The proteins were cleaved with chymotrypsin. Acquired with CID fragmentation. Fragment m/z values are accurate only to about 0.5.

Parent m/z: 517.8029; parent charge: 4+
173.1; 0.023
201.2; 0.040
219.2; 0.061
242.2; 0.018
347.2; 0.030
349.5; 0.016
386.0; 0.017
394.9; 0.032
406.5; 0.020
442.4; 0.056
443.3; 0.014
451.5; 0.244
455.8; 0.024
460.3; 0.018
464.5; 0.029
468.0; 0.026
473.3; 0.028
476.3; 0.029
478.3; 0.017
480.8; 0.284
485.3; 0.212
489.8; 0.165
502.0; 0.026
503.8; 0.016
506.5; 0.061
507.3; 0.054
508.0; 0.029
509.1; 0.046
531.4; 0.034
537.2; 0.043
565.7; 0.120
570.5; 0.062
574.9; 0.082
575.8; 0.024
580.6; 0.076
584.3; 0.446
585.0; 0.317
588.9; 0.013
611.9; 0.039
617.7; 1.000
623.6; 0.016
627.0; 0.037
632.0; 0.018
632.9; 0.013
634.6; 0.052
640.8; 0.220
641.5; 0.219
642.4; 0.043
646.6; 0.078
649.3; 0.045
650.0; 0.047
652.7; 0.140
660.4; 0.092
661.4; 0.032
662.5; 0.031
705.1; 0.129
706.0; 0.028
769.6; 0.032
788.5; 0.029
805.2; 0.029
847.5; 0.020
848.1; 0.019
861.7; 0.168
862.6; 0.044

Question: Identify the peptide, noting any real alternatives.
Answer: RSPSIRNVQELKEAIKSL (very high)

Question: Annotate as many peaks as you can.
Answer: 201.2 = y2-H2O, 219.2 = y2, 347.2 = y3, 451.5 = y8(2+), 531.4 = y5, 574.9 = b15(3+), 584.3 = b10(2+), 617.7 = b16(3+), 640.8 = b11(2+), 660.4 = y6, 661.4 = y6+i, 705.1 = b12(2+), 769.6 = b13(2+), 788.5 = y7, 861.7 = b15(2+)

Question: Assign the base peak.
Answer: m/z 617.7 corresponds to b16(3+), i.e. the first 16 residues (RSPSIRNVQELKEAIK), charge 3+.